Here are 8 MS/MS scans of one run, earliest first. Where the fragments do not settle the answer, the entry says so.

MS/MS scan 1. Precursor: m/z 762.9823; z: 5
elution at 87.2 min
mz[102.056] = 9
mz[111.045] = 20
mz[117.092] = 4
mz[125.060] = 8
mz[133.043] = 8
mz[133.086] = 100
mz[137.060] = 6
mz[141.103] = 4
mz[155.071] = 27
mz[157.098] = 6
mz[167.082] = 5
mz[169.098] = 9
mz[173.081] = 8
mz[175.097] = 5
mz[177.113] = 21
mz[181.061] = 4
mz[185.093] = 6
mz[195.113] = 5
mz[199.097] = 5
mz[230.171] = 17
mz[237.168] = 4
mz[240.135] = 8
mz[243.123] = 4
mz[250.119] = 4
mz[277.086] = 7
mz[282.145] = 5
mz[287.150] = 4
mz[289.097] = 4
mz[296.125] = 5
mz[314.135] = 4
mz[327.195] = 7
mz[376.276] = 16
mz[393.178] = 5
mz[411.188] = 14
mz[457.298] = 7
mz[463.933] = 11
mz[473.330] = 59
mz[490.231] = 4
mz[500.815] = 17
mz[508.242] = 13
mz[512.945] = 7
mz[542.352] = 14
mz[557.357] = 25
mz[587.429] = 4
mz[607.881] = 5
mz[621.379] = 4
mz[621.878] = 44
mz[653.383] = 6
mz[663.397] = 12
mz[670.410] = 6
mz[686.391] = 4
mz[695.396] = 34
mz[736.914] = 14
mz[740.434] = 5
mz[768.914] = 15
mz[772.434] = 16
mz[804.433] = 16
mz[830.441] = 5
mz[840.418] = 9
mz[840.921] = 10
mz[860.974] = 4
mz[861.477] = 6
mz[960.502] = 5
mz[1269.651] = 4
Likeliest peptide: (tmt)-K(tmt)TPQSLEM(ox)M(ox)AIESPPPSEPAAAEC(cam)QS(ph)PK(tmt) 0.99
Peak annotations: 376.276 -> y1+, 473.330 -> y2+, 237.168 -> y2++, 587.429 -> b1+, 457.298 -> b4++, 500.815 -> b5++, 557.357 -> b6++, 621.878 -> b7++, 695.396 -> b8++, 768.914 -> b9++, 804.433 -> b10++, 860.974 -> b11++, 542.352 -> y3-H3PO4+, 670.410 -> y4-H3PO4+, 830.441 -> y5-H3PO4+, 1269.651 -> y10-H3PO4+, 840.418 -> y14-H3PO4++, 686.391 -> b8-H2O++, 960.502 -> b13-NH3++, 240.135 -> internal PAA, 282.145 -> internal SPP, 296.125 -> internal ESP-H2O, 314.135 -> internal ESP, 411.188 -> internal ESPP, 508.242 -> internal PPPSE, 102.056 -> E immonium, 133.043 -> C(cam) immonium, 230.171 -> cleaved tag, 840.921 -> y14-H3PO4++ 13C, 861.477 -> b11++ 13C

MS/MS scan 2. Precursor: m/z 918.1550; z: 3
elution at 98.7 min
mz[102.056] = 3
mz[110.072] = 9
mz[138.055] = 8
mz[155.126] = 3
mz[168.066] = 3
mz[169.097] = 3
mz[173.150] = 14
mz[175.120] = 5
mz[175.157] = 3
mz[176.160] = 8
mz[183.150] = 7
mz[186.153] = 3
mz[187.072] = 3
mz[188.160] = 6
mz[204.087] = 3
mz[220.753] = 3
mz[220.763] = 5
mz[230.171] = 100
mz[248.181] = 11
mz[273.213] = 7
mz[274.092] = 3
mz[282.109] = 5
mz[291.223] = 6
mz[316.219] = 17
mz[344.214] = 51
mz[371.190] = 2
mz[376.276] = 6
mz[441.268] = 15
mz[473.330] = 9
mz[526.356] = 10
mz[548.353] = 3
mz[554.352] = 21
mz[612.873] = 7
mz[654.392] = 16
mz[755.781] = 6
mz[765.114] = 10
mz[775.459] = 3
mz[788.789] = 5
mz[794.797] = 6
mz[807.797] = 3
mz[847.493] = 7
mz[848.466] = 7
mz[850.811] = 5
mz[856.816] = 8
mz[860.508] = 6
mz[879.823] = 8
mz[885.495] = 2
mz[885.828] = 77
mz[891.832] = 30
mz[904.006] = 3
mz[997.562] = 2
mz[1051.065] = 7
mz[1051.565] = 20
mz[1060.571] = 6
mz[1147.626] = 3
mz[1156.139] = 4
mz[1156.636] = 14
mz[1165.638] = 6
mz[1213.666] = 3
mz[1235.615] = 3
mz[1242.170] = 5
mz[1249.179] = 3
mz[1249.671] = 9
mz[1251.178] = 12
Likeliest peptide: (tmt)-NPLPSK(tmt)ET(ph)IEQEK(tmt)QAGES 0.90
Peak annotations: 848.466 -> y6+, 344.214 -> b1+, 441.268 -> b2+, 554.352 -> b3+, 548.353 -> b6++, 612.873 -> b7++, 1051.065 -> y15-H3PO4++, 1156.139 -> y17-H3PO4++, 654.392 -> b8-H3PO4++, 775.459 -> b10-H3PO4++, 904.006 -> b12-H3PO4++, 1251.178 -> b16-NH3++, 316.219 -> a1+, 526.356 -> a3+, 885.495 -> parent-H3PO4+++, 102.056 -> E immonium, 230.171 -> cleaved tag

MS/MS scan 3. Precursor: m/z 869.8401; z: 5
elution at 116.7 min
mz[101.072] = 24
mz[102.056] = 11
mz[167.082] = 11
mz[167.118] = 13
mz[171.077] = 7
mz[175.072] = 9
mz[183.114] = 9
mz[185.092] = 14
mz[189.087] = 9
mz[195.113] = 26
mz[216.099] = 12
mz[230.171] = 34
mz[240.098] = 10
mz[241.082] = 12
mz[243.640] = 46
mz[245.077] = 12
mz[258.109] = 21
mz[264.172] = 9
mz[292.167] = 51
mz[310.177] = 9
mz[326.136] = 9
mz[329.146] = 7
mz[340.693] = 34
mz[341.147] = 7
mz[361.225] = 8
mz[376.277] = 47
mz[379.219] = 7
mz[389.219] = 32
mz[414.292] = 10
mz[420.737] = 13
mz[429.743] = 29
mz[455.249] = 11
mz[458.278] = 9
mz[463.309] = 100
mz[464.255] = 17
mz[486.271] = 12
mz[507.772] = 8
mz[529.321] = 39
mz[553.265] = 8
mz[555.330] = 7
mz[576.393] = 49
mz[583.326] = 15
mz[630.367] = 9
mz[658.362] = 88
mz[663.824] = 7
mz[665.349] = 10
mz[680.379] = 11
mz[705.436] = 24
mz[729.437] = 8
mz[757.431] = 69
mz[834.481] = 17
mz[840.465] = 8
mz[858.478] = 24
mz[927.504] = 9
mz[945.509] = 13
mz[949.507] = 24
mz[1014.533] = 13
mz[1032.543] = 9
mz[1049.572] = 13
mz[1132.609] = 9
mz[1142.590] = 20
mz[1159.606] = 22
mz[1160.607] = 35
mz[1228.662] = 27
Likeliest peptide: (tmt)-ALDEVTSSQPPPPPPPPPPTQEAQETTPS(ph)LDEELSK(tmt) 0.85 / anything else 0.15
Peak annotations: 376.277 -> y1+, 463.309 -> y2+, 576.393 -> y3+, 705.436 -> y4+, 834.481 -> y5+, 949.507 -> y6+, 663.824 -> y9++, 414.292 -> b2+, 529.321 -> b3+, 658.362 -> b4+, 757.431 -> b5+, 858.478 -> b6+, 945.509 -> b7+, 1032.543 -> b8+, 1160.607 -> b9+, 1228.662 -> y9-H3PO4+, 840.465 -> b6-H2O+, 927.504 -> b7-H2O+, 1014.533 -> b8-H2O+, 1142.590 -> b9-H2O+, 630.367 -> a4+, 729.437 -> a5+, 1132.609 -> a9+, 167.118 -> internal PP-CO, 171.077 -> internal TS-H2O, 175.072 -> internal SS, 189.087 -> internal TS, 195.113 -> internal PP, 216.099 -> internal SQ, 240.098 -> internal QE-H2O, 245.077 -> internal DE, 258.109 -> internal QE, 292.167 -> internal PPP, 329.146 -> internal QEA, 389.219 -> internal PPPP, 486.271 -> internal PPPPP, 553.265 -> internal PPTQE, 583.326 -> internal PPPPPP, 101.072 -> Q immonium, 102.056 -> E immonium, 230.171 -> cleaved tag

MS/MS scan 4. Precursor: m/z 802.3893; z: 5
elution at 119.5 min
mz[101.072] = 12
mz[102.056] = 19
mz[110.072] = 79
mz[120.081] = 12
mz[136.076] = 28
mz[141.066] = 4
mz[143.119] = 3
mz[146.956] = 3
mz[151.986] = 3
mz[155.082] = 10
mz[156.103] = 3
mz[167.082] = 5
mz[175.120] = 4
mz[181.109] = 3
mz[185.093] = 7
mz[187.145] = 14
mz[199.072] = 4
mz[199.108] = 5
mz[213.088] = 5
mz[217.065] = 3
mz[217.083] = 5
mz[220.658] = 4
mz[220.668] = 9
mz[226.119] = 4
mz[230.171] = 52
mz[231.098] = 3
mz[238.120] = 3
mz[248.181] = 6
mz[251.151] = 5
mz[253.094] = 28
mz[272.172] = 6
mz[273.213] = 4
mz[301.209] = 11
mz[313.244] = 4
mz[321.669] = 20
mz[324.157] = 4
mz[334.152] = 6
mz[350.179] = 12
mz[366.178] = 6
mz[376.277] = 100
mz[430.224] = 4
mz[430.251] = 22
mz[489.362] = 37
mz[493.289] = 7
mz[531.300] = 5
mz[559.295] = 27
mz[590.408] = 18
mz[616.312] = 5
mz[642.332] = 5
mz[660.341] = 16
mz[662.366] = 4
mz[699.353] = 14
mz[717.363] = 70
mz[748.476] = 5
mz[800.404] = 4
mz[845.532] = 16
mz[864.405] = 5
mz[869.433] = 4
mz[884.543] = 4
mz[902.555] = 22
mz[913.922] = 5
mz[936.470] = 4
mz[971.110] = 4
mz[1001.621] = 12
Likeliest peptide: (tmt)-AEETGM(ox)SSEDDGLPRS(ph)PPEMSLLHDVGPGTTIK(tmt) 0.30 / (tmt)-AEETGM(ox)S(ph)SEDDGLPRSPPEMSLLHDVGPGTTIK(tmt) 0.25 / (tmt)-AEETGM(ox)SS(ph)EDDGLPRSPPEMSLLHDVGPGTTIK(tmt) 0.15 / (tmt)-AEETGMS(ph)SEDDGLPRSPPEM(ox)SLLHDVGPGTTIK(tmt) 0.10 / anything else 0.20
Same sequence; the site is what is uncertain.
Peak annotations, taking the likeliest candidate: 376.277 -> y1+, 489.362 -> y2+, 590.408 -> y3+, 748.476 -> y5+, 845.532 -> y6+, 902.555 -> y7+, 1001.621 -> y8+, 301.209 -> b1+, 430.251 -> b2+, 559.295 -> b3+, 660.341 -> b4+, 717.363 -> b5+, 864.405 -> b6+, 884.543 -> y7-H2O+, 642.332 -> b4-H2O+, 699.353 -> b5-H2O+, 800.404 -> b6-CH4SO+, 273.213 -> a1+, 531.300 -> a3+, 155.082 -> internal GP, 199.072 -> internal SE-H2O, 213.088 -> internal ET-H2O, 217.083 -> internal SE, 231.098 -> internal ET, 251.151 -> internal LH, 253.094 -> internal HD, 324.157 -> internal PPE, 366.178 -> internal LHD, 102.056 -> E immonium, 110.072 -> H immonium, 230.171 -> cleaved tag

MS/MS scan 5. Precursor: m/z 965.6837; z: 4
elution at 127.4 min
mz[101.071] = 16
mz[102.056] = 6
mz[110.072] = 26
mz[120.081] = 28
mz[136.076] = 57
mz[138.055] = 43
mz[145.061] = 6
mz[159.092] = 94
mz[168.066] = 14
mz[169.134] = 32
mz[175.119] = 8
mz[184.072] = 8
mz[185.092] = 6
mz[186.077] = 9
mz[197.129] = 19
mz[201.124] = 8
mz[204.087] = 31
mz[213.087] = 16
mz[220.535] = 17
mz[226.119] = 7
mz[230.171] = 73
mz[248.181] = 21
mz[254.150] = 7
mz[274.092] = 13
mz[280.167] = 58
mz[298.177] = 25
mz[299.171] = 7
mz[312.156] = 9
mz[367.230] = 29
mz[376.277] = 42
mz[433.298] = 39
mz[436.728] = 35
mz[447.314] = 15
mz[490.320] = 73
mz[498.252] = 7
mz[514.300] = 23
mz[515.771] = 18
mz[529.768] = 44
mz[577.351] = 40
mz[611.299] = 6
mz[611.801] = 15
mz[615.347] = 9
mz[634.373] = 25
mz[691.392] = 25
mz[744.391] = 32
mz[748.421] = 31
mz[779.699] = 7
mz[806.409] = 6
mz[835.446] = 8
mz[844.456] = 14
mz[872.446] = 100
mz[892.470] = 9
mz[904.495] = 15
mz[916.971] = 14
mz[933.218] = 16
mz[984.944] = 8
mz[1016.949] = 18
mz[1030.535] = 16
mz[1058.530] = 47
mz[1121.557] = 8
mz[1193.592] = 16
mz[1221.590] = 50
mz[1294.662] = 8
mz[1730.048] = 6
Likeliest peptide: (tmt)-HFTEQWYPVTLPTGS(ph)GGS(ph)GGM(ox)GSGGGGGSGGGSGGK(tmt) 0.10 / (tmt)-HFTEQWYPVTLPTGS(ph)GGSGGM(ox)GS(ph)GGGGGSGGGSGGK(tmt) 0.10 / (tmt)-HFTEQWYPVT(ph)LPTGS(ph)GGSGGM(ox)GSGGGGGSGGGSGGK(tmt) 0.10 / (tmt)-HFTEQWYPVT(ph)LPTGSGGS(ph)GGM(ox)GSGGGGGSGGGSGGK(tmt) 0.10 / anything else 0.60
Same sequence; the site is what is uncertain.
Peak annotations, taking the likeliest candidate: 376.277 -> y1+, 433.298 -> y2+, 490.320 -> y3+, 577.351 -> y4+, 634.373 -> y5+, 691.392 -> y6+, 748.421 -> y7+, 835.446 -> y8+, 892.470 -> y9+, 367.230 -> b1+, 514.300 -> b2+, 615.347 -> b3+, 744.391 -> b4+, 872.446 -> b5+, 436.728 -> b5++, 1058.530 -> b6+, 529.768 -> b6++, 1221.590 -> b7+, 611.299 -> b7++, 299.171 -> b3-H2O++, 844.456 -> a5+, 1030.535 -> a6+, 1193.592 -> a7+, 145.061 -> internal GS, 169.134 -> internal PV-CO, 197.129 -> internal PV, 201.124 -> internal VT, 280.167 -> internal PVT-H2O, 298.177 -> internal PVT, 101.071 -> Q immonium, 102.056 -> E immonium, 110.072 -> H immonium, 120.081 -> F immonium, 136.076 -> Y immonium, 159.092 -> W immonium, 230.171 -> cleaved tag

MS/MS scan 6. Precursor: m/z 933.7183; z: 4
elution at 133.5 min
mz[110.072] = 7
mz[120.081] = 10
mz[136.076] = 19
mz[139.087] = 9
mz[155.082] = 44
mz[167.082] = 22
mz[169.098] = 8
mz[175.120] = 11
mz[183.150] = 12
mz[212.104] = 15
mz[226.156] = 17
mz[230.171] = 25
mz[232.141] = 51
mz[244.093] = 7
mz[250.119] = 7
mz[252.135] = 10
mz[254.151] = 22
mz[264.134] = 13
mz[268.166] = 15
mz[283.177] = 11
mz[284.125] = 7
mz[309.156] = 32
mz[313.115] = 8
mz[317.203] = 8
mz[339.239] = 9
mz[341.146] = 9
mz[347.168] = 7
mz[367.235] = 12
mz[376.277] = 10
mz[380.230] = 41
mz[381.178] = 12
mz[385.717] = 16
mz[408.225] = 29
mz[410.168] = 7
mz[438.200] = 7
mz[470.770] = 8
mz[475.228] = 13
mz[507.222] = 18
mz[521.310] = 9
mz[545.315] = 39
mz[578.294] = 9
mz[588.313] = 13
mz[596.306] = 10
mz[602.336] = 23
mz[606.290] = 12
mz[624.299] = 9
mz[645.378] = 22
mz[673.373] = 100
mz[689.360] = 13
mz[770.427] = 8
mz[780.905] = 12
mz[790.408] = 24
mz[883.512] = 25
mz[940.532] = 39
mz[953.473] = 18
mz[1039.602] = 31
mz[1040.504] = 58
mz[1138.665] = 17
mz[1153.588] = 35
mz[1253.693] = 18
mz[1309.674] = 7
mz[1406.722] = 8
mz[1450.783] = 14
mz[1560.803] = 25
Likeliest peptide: (tmt)-SLDGAPIGVVDQS(ph)PPGEGSVPGPGVISYTTIQDGR 0.90 / (tmt)-SLDGAPIGVVDQSPPGEGS(ph)VPGPGVISYTTIQDGR 0.05
Same sequence; the site is what is uncertain.
Peak annotations, taking the likeliest candidate: 175.120 -> y1+, 232.141 -> y2+, 347.168 -> y3+, 475.228 -> y4+, 588.313 -> y5+, 689.360 -> y6+, 790.408 -> y7+, 953.473 -> y8+, 1040.504 -> y9+, 1153.588 -> y10+, 1309.674 -> y12+, 1406.722 -> y13+, 1560.803 -> y15+, 780.905 -> y15++, 317.203 -> b1+, 545.315 -> b3+, 602.336 -> b4+, 673.373 -> b5+, 770.427 -> b6+, 883.512 -> b7+, 940.532 -> b8+, 1039.602 -> b9+, 1138.665 -> b10+, 1253.693 -> b11+, 1450.783 -> b13-H3PO4+, 645.378 -> a5+, 155.082 -> internal PG, 169.098 -> internal AP, 212.104 -> internal GPG, 244.093 -> internal DQ, 252.135 -> internal PPG, 254.151 -> internal VPG, 268.166 -> internal PIG, 284.125 -> internal PGE, 309.156 -> internal PGPG, 341.146 -> internal DGAP, 367.235 -> internal PIGV, 381.178 -> internal PPGE, 408.225 -> internal PGPGV, 438.200 -> internal PPGEG, 521.310 -> internal PGPGVI, 136.076 -> Y immonium, 230.171 -> cleaved tag

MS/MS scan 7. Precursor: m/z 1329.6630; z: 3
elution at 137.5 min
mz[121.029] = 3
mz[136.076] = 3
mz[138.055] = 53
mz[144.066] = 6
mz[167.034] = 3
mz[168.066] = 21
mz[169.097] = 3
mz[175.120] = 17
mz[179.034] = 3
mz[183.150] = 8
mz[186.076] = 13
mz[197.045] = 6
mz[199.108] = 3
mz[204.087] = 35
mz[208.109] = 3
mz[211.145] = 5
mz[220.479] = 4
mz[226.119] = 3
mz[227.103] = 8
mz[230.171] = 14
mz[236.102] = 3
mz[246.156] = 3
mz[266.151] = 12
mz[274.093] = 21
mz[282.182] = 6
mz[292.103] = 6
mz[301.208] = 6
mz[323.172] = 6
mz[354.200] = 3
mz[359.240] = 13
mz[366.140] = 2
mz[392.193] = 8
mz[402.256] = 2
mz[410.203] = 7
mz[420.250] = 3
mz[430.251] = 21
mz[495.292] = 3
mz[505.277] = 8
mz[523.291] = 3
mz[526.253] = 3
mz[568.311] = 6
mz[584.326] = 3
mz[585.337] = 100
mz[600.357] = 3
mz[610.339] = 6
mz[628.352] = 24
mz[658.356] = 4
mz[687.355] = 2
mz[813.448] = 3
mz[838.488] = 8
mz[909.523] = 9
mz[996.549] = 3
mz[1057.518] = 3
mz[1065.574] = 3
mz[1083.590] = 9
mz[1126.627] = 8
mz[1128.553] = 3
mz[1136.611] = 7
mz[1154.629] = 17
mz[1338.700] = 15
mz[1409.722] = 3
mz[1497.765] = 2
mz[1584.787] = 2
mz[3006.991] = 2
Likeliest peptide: (tmt)-AEPTPLASSAPPAGSLYSS(ph)PVNSSAPLAEDIDPELAR 0.40 / (tmt)-AEPTPLASSAPPAGSLYSSPVNSS(ph)APLAEDIDPELAR 0.15 / (tmt)-AEPTPLASSAPPAGSLYSSPVNS(ph)SAPLAEDIDPELAR 0.10 / (tmt)-AEPTPLASSAPPAGSLYS(ph)SPVNSSAPLAEDIDPELAR 0.10 / anything else 0.25
Same sequence; the site is what is uncertain.
Peak annotations, taking the likeliest candidate: 175.120 -> y1+, 246.156 -> y2+, 359.240 -> y3+, 585.337 -> y5+, 813.448 -> y7+, 1057.518 -> y9+, 1128.553 -> y10+, 1338.700 -> y12+, 1409.722 -> y13+, 301.208 -> b1+, 430.251 -> b2+, 628.352 -> b4+, 838.488 -> b6+, 909.523 -> b7+, 996.549 -> b8+, 1083.590 -> b9+, 1154.629 -> b10+, 568.311 -> y5-NH3+, 610.339 -> b4-H2O+, 1065.574 -> b9-H2O+, 1136.611 -> b10-H2O+, 402.256 -> a2+, 600.357 -> a4+, 1126.627 -> a10+, 169.097 -> internal AP, 183.150 -> internal PL-CO, 199.108 -> internal PT, 211.145 -> internal PL, 226.119 -> internal PAG, 227.103 -> internal EP, 266.151 -> internal APP, 282.182 -> internal PLA, 323.172 -> internal PPAG, 410.203 -> internal PPAGS, 523.291 -> internal PPAGSL, 526.253 -> internal PLAED, 136.076 -> Y immonium, 230.171 -> cleaved tag

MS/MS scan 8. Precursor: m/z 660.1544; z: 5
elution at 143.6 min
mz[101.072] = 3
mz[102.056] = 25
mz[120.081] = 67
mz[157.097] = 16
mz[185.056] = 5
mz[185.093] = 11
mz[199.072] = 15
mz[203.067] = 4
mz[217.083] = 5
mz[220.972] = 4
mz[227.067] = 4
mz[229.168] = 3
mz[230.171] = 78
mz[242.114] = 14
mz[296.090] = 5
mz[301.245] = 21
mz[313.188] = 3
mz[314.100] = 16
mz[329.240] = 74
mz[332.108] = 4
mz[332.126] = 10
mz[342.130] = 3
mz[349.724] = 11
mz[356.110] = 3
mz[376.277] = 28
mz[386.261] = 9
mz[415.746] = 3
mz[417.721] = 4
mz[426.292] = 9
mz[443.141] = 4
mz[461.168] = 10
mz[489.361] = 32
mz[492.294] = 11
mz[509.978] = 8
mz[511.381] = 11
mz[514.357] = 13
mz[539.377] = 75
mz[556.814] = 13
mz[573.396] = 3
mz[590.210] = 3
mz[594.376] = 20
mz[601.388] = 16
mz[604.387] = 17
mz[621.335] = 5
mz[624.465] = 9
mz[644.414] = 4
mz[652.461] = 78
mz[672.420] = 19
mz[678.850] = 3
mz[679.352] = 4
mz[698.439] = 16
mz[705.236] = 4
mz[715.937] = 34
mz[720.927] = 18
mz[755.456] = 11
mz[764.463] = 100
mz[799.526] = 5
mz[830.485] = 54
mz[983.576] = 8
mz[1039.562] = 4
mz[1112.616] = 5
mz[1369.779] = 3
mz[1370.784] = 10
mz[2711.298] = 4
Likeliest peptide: (tmt)-VPLLFS(ph)DEEDSEVPSGVK(tmt)PEDLK(tmt) 0.99
Peak annotations: 376.277 -> y1+, 489.361 -> y2+, 604.387 -> y3+, 830.485 -> y5+, 415.746 -> y5++, 594.376 -> y6++, 672.420 -> y8++, 715.937 -> y9++, 764.463 -> y10++, 509.978 -> y10+++, 329.240 -> b1+, 426.292 -> b2+, 539.377 -> b3+, 652.461 -> b4+, 799.526 -> b5+, 755.456 -> y10-H2O++, 983.576 -> b7-H3PO4+, 1112.616 -> b8-H3PO4+, 301.245 -> a1+, 511.381 -> a3+, 624.465 -> a4+, 157.097 -> internal GV, 185.056 -> internal DS-H2O, 185.093 -> internal PS, 199.072 -> internal SE-H2O, 203.067 -> internal DS, 217.083 -> internal SE, 242.114 -> internal PSG, 314.100 -> internal EDS-H2O, 332.108 -> internal EDS, 342.130 -> internal PED, 514.357 -> internal GVK(tmt), 601.388 -> internal SGVK(tmt), 698.439 -> internal PSGVK(tmt), 102.056 -> E immonium, 120.081 -> F immonium, 230.171 -> cleaved tag

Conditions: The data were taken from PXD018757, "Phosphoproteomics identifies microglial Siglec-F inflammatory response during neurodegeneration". Taxon: Mus musculus. Sample conditions: method: TMT labelled, phosphopeptide enrichment, LC-MS/MS. The protease used was trypsin. Tandem mass spectra were obtained by HCD.